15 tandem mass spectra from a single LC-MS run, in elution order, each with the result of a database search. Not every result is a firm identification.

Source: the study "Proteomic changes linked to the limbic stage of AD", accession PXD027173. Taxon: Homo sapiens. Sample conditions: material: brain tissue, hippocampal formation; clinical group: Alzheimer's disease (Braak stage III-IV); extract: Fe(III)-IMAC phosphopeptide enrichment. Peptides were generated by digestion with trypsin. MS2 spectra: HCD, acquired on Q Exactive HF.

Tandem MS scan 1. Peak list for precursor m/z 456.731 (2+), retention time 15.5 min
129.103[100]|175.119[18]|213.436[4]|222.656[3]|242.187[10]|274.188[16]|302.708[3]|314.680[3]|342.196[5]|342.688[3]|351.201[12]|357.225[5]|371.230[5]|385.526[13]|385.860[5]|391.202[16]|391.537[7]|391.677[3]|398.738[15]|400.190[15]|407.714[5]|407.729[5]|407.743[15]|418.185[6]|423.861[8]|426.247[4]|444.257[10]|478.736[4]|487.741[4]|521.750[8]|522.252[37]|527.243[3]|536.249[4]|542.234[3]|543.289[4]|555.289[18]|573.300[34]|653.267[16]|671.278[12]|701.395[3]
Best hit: LKEST[Phospho]VR 0.90; alternatively LKES[Phospho]TVR 0.10
Positional isomers that this scan does not fully resolve.
Molecular formula: C35H66N11O15P; Theoretical neutral mass: 911.4477 Da; Explained intensity: 38%; From protein: Sorting nexin-3 (SNX3, O60493); Residues: 62-68; Neutral mass: 911.447 Da; Stretches of unproven order: S4-T5
Explained peaks, assuming the first: 175.119 = y1, 242.187 = b2, 274.188 = y2, 351.201 = y6-H3PO4²⁺, 357.225 = y3-H3PO4, 371.230 = b3, 391.677 = y6-NH3²⁺, 400.190 = y6²⁺, 407.743 = precursor-H3PO4²⁺, 444.257 = y4-H3PO4, 542.234 = y4, 573.300 = y5-H3PO4, 653.267 = y5-H2O, 671.278 = y5, 701.395 = y6-H3PO4

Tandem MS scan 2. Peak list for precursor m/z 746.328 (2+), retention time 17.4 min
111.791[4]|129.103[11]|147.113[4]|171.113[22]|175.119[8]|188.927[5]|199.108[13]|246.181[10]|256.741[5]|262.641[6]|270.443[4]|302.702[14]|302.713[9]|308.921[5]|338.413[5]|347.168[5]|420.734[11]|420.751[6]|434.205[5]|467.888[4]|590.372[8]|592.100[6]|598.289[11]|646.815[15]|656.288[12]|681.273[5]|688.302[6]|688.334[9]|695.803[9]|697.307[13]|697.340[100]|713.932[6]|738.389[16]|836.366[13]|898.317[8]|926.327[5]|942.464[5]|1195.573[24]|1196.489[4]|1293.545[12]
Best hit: TPPSSGEPPKS[Phospho]GDR 0.90
Molecular formula: C58H95N18O26P; Theoretical neutral mass: 1490.6403 Da; Explained intensity: 60%; From protein: Microtubule-associated protein tau (MAPT, P10636); Residues: 498-511; Neutral mass: 1490.641 Da; Stretches of unproven order: S4-E7, P8-S11, G12-D13
Explained peaks: 171.113 = a2, 175.119 = y1, 199.108 = b2, 347.168 = y3, 598.289 = y12-H3PO4²⁺, 646.815 = y13-H3PO4²⁺, 656.288 = b7, 695.803 = y13²⁺, 697.340 = precursor-H3PO4²⁺, 738.389 = y7-H3PO4, 836.366 = y7, 1195.573 = y12-H3PO4, 1196.489 = y11, 1293.545 = y12

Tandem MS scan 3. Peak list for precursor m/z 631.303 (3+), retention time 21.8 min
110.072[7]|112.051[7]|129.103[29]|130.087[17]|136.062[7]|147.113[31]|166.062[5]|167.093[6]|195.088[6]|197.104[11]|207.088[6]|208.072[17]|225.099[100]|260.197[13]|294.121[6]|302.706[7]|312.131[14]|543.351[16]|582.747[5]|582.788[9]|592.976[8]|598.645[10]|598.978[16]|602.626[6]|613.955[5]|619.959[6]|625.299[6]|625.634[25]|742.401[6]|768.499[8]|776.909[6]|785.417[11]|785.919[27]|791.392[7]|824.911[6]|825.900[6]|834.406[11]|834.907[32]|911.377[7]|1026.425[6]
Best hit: SHSSQSSQQS[Phospho]PKPSVIK 0.70; alternatively SHSSQSS[Phospho]QQSPKPSVIK 0.05; alternatively SHSSQS[Phospho]SQQSPKPSVIK 0.05
Positional isomers that this scan does not fully resolve.
From protein: Protein piccolo (PCLO, Q9Y6V0); Residues: 4837-4853; Neutral mass: 1890.887 Da
Explained peaks, assuming the first: 110.072 = immonium H, 129.103 = y1-H2O, 130.087 = y1-NH3, 147.113 = y1, 197.104 = a2, 207.088 = b2-H2O, 225.099 = b2, 260.197 = y2, 294.121 = b3-H2O, 312.131 = b3, 543.351 = y5, 598.645 = precursor-H3PO4³⁺, 598.978 = precursor-H3PO4³⁺ 13C, 625.299 = precursor-H2O³⁺, 625.634 = precursor-NH3³⁺, 768.499 = y7, 785.417 = y15-H3PO4²⁺, 825.900 = y15-NH3²⁺, 834.406 = y15²⁺, 1026.425 = b10-H3PO4

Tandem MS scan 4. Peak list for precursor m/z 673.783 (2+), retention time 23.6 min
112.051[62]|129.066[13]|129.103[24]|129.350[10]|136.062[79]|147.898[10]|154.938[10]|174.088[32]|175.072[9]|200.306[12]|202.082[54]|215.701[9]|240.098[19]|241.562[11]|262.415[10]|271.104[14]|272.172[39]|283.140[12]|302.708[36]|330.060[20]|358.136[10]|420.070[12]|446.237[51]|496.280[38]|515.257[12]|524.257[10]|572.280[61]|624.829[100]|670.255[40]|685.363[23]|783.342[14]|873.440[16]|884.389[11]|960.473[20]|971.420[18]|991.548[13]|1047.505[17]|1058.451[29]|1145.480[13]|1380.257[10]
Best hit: NSSSSTIGS[Phospho]PSSR 0.98
Molecular formula: C48H84N17O26P; Theoretical neutral mass: 1345.5511 Da; Explained intensity: 45%; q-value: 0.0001; From protein: Intermembrane lipid transfer protein VPS13D (VPS13D, Q5THJ4); Residues: 3002-3014; Neutral mass: 1345.551 Da; Stretches of unproven order: N1-S2, G8-S9, P10-R13
Explained peaks: 174.088 = a2, 175.072 = int SS, 202.082 = b2, 271.104 = b3-H2O, 358.136 = b4-H2O, 446.237 = y4, 515.257 = y5-H3PO4, 524.257 = y11-H3PO4²⁺, 572.280 = y6-H3PO4, 670.255 = y6, 685.363 = y7-H3PO4, 783.342 = y7, 873.440 = y9-H3PO4, 884.389 = y8, 960.473 = y10-H3PO4, 971.420 = y9, 1047.505 = y11-H3PO4, 1058.451 = y10, 1145.480 = y11

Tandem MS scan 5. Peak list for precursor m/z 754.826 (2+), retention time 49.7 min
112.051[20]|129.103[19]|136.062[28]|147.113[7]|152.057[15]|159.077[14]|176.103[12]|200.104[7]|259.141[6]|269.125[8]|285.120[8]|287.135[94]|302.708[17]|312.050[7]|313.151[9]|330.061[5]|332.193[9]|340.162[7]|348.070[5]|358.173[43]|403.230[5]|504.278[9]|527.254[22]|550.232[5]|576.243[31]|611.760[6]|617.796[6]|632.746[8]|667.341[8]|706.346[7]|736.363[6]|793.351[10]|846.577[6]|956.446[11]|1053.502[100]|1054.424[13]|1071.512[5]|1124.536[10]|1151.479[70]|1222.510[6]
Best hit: TGQAPGYS[Phospho]YTAANK 0.99
Molecular formula: C62H94N17O25P; Theoretical neutral mass: 1507.6344 Da; Explained intensity: 75%; From protein: Cytochrome c (CYCS, P99999); Residues: 41-54; Neutral mass: 1507.637 Da; Stretches of unproven order: T1-G2, G6-S8, A12-N13
Explained peaks: 129.103 = y1-H2O, 147.113 = y1, 159.077 = b2, 200.104 = int QA, 259.141 = a3, 269.125 = b3-H2O, 287.135 = b3, 332.193 = y3, 340.162 = b4-H2O, 358.173 = b4, 403.230 = y4, 504.278 = y5, 527.254 = y10-H3PO4²⁺, 576.243 = y10²⁺, 611.760 = y11²⁺, 667.341 = y6, 736.363 = y7-H3PO4, 956.446 = y9-H3PO4, 1053.502 = y10-H3PO4, 1054.424 = y9, 1124.536 = y11-H3PO4, 1151.479 = y10, 1222.510 = y11

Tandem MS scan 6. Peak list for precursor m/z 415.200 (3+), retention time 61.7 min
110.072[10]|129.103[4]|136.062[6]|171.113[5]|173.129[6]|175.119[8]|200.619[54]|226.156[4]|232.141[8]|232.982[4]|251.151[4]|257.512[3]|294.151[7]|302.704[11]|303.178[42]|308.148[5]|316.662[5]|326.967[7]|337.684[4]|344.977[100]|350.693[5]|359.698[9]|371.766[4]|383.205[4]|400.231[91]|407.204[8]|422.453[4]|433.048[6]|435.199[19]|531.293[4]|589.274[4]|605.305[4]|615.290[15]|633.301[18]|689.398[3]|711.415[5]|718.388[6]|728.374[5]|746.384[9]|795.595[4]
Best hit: S[Phospho]DLHPTLPAGR 0.99
Molecular formula: C50H83N16O19P; Theoretical neutral mass: 1242.5758 Da; Explained intensity: 52%; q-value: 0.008; From protein: Cell cycle control protein 50A (TMEM30A, Q9NV96); Residues: 280-290; Neutral mass: 1242.578 Da; Stretches of unproven order: S1-H4, P5-L7
Explained peaks: 110.072 = immonium H, 175.119 = y1, 200.619 = y4²⁺, 232.141 = y2, 251.151 = int LH, 303.178 = y3, 383.205 = y4-NH3, 400.231 = y4, 435.199 = b4-H3PO4, 633.301 = b6-H3PO4, 711.415 = y7, 746.384 = b7-H3PO4

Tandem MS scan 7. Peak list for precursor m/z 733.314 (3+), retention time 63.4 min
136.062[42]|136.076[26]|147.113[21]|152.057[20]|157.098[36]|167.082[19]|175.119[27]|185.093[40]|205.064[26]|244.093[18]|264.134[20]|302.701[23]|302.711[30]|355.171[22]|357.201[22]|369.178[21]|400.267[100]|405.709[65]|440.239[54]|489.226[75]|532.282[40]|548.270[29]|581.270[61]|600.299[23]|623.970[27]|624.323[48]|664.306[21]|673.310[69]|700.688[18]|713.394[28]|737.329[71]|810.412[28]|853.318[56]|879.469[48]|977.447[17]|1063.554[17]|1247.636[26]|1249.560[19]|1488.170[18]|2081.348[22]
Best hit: M[Oxidation]GPSSS[Phospho]PIPSPSPS[Phospho]PTDPKR 0.50; alternatively M[Oxidation]GPSS[Phospho]SPIPSPSPS[Phospho]PTDPKR 0.20; alternatively M[Oxidation]GPS[Phospho]SSPIPSPSPS[Phospho]PTDPKR 0.20
Positional isomers that this scan does not fully resolve.
From protein: Protein kinase C gamma type (PRKCG, P05129); Residues: 317-336; Neutral mass: 2196.920 Da
Explained peaks, assuming the first: 157.098 = int PS-CO, 167.082 = int PS-H2O, 175.119 = y1, 185.093 = int PS, 205.064 = b2, 357.201 = y6²⁺, 369.178 = int PSPS, 400.267 = y3, 440.239 = y8-H3PO4²⁺, 489.226 = y8²⁺, 532.282 = y10-H3PO4²⁺, 581.270 = y10²⁺, 624.323 = y12-H3PO4²⁺, 664.306 = y12-H2O²⁺, 673.310 = y12²⁺, 713.394 = y6, 853.318 = b8, 879.469 = y8-H3PO4, 977.447 = y8, 1063.554 = y10-H3PO4, 1247.636 = y12-H3PO4

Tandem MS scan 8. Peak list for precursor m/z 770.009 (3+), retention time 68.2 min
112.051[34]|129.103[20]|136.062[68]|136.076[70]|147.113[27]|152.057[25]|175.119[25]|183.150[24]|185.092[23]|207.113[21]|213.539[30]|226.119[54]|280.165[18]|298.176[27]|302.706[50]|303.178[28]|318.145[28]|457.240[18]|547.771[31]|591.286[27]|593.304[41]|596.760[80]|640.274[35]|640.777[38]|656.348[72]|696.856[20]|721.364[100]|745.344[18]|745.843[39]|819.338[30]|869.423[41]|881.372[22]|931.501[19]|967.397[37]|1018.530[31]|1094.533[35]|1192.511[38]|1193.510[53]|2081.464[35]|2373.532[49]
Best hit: LS[Phospho]PQGQQPLSPQSGS[Phospho]PQQQR 0.85
Molecular formula: C89H148N30O38P2; Theoretical neutral mass: 2307.0046 Da; Explained intensity: 61%; From protein: Synapsin-3 (SYN3, O14994); Residues: 461-480; Neutral mass: 2307.005 Da; Stretches of unproven order: L1-Q7, P8-L9, P11-Q12, S13-S15, P16-Q18
Explained peaks: 175.119 = y1, 185.092 = int SP, 226.119 = int PQ, 280.165 = b3-H3PO4, 298.176 = int PLS, 303.178 = y2, 547.771 = y10-H3PO4²⁺, 591.286 = y11-H3PO4²⁺, 593.304 = b6-H3PO4, 596.760 = y10²⁺, 640.274 = y11²⁺, 640.777 = y11²⁺ 13C, 656.348 = y5, 721.364 = b7-H3PO4, 745.344 = y13²⁺, 819.338 = b7, 869.423 = y8-H3PO4, 931.501 = b9-H3PO4, 967.397 = y8, 1018.530 = b10-H3PO4, 1094.533 = y10-H3PO4, 1192.511 = y10, 1193.510 = y10 13C

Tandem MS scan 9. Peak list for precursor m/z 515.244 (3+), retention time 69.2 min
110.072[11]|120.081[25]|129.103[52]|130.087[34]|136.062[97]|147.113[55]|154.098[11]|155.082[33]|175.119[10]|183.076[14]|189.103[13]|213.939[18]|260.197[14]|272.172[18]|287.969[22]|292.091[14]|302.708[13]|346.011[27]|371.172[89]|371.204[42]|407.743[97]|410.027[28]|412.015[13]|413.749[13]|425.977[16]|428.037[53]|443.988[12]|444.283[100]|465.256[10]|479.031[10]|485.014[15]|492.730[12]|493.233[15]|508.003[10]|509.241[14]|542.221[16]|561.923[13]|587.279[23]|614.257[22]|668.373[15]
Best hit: QAS[Phospho]FTDVRDPSLK 0.80; alternatively QASFT[Phospho]DVRDPSLK 0.10
Positional isomers that this scan does not fully resolve.
From protein: Intermembrane lipid transfer protein VPS13A (VPS13A, Q96RL7); Residues: 1414-1426; Neutral mass: 1542.710 Da
Explained peaks, assuming the first: 120.081 = immonium F, 129.103 = y1-H2O, 130.087 = y1-NH3, 147.113 = y1, 183.076 = b2-NH3, 260.197 = y2, 371.204 = int DVR, 407.743 = y7²⁺, 444.283 = y4, 465.256 = y8²⁺, 509.241 = precursor-H2O³⁺

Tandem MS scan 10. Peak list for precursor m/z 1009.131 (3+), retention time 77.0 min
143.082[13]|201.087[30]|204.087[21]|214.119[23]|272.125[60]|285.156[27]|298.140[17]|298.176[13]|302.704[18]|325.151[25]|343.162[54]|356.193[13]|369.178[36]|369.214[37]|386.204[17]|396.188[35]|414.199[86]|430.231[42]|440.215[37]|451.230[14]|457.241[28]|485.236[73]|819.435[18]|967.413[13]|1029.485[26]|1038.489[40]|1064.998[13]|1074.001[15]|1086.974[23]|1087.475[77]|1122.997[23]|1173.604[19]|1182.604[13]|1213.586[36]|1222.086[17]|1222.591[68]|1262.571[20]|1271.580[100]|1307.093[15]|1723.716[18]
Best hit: AEAAAAPTVAPGPAQPGHVS[Phospho]PTPATTS[Phospho]PGEK 0.40; alternatively AEAAAAPTVAPGPAQPGHVSPT[Phospho]PATTS[Phospho]PGEK 0.25; alternatively AEAAAAPTVAPGPAQPGHVS[Phospho]PTPAT[Phospho]TSPGEK 0.05; alternatively AEAAAAPTVAPGPAQPGHVS[Phospho]PTPATT[Phospho]SPGEK 0.05
Positional isomers that this scan does not fully resolve.
Neutral mass: 3024.371 Da
Explained peaks, assuming the first: 201.087 = b2, 214.119 = int AAA, 272.125 = b3, 285.156 = int AAAA, 298.176 = int PTV, 325.151 = b4-H2O, 343.162 = b4, 369.214 = int APTV, 386.204 = a5, 396.188 = b5-H2O, 414.199 = b5, 430.231 = y4, 451.230 = int PGPAQ, 457.241 = a6, 485.236 = b6, 967.413 = y9, 1086.974 = y21²⁺, 1222.086 = y25-H3PO4²⁺, 1262.571 = y25-NH3²⁺

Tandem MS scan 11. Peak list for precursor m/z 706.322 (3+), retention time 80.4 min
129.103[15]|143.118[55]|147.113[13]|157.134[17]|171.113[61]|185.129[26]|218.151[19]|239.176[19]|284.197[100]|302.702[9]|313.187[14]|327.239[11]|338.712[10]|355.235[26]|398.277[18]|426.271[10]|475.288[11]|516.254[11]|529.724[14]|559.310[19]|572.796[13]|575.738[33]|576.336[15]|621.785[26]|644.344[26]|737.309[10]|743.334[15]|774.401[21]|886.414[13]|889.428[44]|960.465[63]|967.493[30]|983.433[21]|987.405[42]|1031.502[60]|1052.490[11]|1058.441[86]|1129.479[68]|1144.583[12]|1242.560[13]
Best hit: KLEC[Carbamidomethyl]LPPEPS[Phospho]PDDPESVK 0.90
Molecular formula: C88H142N21O35PS; Theoretical neutral mass: 2115.9436 Da; Explained intensity: 15%; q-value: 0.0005; From protein: FAS-associated factor 2 (FAF2, Q96CS3); Residues: 346-363; Neutral mass: 2115.944 Da; Stretches of unproven order: K1-L5, P6-E8, P9-S10, P11-D13, P14-V17
Explained peaks: 129.103 = y1-H2O, 147.113 = y1, 559.310 = y5, 575.738 = y10²⁺, 644.344 = b5, 737.309 = y13²⁺, 886.414 = y8, 967.493 = b8, 1052.490 = y10-H3PO4

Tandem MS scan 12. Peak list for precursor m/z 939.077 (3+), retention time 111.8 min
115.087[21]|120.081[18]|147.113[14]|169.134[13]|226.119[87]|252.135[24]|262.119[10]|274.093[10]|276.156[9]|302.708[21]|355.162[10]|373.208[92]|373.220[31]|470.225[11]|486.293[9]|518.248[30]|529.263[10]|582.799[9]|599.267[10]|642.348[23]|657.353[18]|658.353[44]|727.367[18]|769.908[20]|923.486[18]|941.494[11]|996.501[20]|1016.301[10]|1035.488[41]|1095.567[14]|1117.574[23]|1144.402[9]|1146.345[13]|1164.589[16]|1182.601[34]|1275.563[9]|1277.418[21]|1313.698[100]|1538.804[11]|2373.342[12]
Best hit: QS[Phospho]SMDSEGNFNPQPVDTSNITIPEK 0.30; alternatively QSS[Phospho]MDSEGNFNPQPVDTSNITIPEK 0.30; alternatively QSSMDS[Phospho]EGNFNPQPVDTSNITIPEK 0.25
Positional isomers that this scan does not fully resolve.
From protein: Ryanodine receptor 2 (RYR2, Q92736); Residues: 2692-2716; Neutral mass: 2814.209 Da
Explained peaks, assuming the first: 120.081 = immonium F, 147.113 = y1, 276.156 = y2, 373.208 = y3, 486.293 = y4, 657.353 = y12²⁺, 769.908 = y14²⁺, 1016.301 = b9, 1117.574 = y10, 1146.345 = b10-NH3, 1277.418 = b11, 1313.698 = y12, 1538.804 = y14

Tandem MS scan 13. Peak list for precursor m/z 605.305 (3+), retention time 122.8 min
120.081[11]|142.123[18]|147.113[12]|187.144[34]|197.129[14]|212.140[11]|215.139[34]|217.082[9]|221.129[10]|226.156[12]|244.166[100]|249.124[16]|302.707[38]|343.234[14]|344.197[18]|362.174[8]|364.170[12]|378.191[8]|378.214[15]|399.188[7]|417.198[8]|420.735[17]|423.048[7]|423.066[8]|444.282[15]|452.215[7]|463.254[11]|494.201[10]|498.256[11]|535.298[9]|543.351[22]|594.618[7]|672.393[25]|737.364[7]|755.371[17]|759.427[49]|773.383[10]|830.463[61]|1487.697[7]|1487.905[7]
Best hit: ITFTPSS[Phospho]GIASEVTVPK 0.80; alternatively ITFTPS[Phospho]SGIASEVTVPK 0.15
Positional isomers that this scan does not fully resolve.
From protein: Tenascin-R (TNR, Q92752); Residues: 718-734; Neutral mass: 1812.893 Da
Explained peaks, assuming the first: 120.081 = immonium F, 147.113 = y1, 187.144 = a2, 197.129 = b2-H2O, 215.139 = b2, 217.082 = int SE, 221.129 = int TF-CO, 226.156 = y2-H2O, 244.166 = y2, 249.124 = int TF, 343.234 = y3, 344.197 = b3-H2O, 417.198 = int SEVT, 444.282 = y4, 463.254 = b4, 535.298 = y11-H3PO4²⁺, 543.351 = y5, 672.393 = y6, 759.427 = y7, 773.383 = b8-H3PO4, 830.463 = y8

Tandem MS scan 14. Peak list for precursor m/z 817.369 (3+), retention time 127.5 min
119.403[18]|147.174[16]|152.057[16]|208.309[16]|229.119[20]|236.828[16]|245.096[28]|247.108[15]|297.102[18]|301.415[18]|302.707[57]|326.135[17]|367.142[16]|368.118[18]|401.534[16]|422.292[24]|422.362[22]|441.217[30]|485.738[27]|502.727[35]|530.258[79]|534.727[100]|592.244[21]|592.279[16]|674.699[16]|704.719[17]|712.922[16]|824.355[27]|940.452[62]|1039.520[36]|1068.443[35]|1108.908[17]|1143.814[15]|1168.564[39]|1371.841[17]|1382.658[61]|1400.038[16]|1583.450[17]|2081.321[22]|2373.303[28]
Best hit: [Gln->pyro-Glu]-QYGTISHGIVEVDPM[Oxidation]LT[Phospho]PEER 0.90
Molecular formula: C103H161N26O39PS; Theoretical neutral mass: 2449.0873 Da; Explained intensity: 53%; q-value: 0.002; From protein: Amyloid beta precursor like protein 2 (APLP2, Q06481); Residues: 720-740; Neutral mass: 2449.085 Da; Stretches of unproven order: Q1-I9, P14-M15, L16-T17, P18-R21
Explained peaks: 229.119 = int VE, 245.096 = int PM[Oxidation], 247.108 = a2, 485.738 = y8-H3PO4²⁺, 502.727 = y8-CH4SO²⁺, 530.258 = y4, 534.727 = y8²⁺, 592.244 = y9²⁺, 824.355 = y6, 940.452 = b9, 1039.520 = b10, 1068.443 = y8, 1168.564 = b11, 1382.658 = b13

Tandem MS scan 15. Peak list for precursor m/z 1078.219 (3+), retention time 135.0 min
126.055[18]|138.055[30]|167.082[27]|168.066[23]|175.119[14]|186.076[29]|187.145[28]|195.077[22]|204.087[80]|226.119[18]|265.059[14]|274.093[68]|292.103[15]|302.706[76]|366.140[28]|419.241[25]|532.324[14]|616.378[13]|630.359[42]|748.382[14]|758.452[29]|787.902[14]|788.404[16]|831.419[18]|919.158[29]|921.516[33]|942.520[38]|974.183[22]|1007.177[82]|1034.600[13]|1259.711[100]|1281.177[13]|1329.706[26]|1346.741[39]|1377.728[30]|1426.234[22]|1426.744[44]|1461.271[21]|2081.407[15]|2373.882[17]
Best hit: TLPS[Phospho]PPPEEAHLPLAGQASPQLYAASLLQR 0.75; alternatively T[Phospho]LPSPPPEEAHLPLAGQASPQLYAASLLQR 0.15
Positional isomers that this scan does not fully resolve.
From protein: Protein bassoon (BSN, Q9UPA5); Residues: 2896-2925; Neutral mass: 3231.635 Da
Explained peaks, assuming the first: 175.119 = y1, 187.145 = a2, 419.241 = int AHLP, 616.378 = y5, 630.359 = y11²⁺, 758.452 = y7, 921.516 = y8, 942.520 = y18²⁺, 1034.600 = y9, 1259.711 = y11, 1329.706 = y12-NH3, 1346.741 = y12, 1377.728 = y26²⁺